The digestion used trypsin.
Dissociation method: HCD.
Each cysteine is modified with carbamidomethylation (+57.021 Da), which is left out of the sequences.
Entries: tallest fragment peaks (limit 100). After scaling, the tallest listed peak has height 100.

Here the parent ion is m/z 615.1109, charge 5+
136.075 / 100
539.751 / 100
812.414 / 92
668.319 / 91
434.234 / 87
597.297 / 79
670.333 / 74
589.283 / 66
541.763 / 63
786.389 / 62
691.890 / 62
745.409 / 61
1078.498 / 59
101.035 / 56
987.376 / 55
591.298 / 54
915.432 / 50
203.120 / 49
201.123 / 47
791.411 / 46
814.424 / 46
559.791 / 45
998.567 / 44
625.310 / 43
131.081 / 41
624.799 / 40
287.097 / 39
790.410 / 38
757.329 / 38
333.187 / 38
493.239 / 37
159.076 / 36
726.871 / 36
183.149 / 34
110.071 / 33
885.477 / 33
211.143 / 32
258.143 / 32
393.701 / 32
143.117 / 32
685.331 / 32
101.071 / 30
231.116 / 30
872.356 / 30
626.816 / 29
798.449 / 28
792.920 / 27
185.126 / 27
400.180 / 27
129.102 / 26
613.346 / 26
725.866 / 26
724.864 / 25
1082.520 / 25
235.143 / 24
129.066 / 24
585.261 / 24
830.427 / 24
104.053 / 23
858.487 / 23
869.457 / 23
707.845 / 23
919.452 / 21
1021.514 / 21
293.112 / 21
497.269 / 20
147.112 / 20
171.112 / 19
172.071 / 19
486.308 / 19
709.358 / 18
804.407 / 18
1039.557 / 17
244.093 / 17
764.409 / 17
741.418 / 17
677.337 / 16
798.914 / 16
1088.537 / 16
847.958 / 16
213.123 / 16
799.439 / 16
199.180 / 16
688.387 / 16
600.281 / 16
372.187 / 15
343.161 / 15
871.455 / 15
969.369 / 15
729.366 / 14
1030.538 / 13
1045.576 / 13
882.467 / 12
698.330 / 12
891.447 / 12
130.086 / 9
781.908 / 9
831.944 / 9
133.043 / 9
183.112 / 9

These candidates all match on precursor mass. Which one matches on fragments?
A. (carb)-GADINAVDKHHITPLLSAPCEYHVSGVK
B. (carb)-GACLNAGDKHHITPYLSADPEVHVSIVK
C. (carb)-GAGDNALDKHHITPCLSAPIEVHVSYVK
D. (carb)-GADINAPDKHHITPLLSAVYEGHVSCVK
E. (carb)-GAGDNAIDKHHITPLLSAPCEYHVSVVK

Best fit: D
Ion types: b and y; matched: 9 for A, 3 for B, 3 for C, 20 for D and 3 for E.

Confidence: firm, 99%
Fragment ions: {"y1+": 147.11, "y4+": 493.24, "y6+": 729.37, "y7+": 786.39, "y7++": 393.70, "y8+": 915.43, "y9+": 1078.50, "y9++": 539.75, "y10++": 589.28, "y11++": 624.80, "y12++": 668.32, "y13++": 724.86, "y24+++": 891.45, "b1+": 101.04, "b2+": 172.07, "b3+": 287.10, "b4+": 400.18, "b6+": 585.26, "b11++": 600.28, "b15++": 812.41, "y1-H2O+": 129.10, "y1-NH3+": 130.09, "y16-H2O++": 871.46, "b13-H2O++": 698.33, "a4+": 372.19, "int(SAV)": 258.14, "int(DIN)": 343.16, "imm H": 110.07, "imm C(cam)": 133.04, "imm Y": 136.08}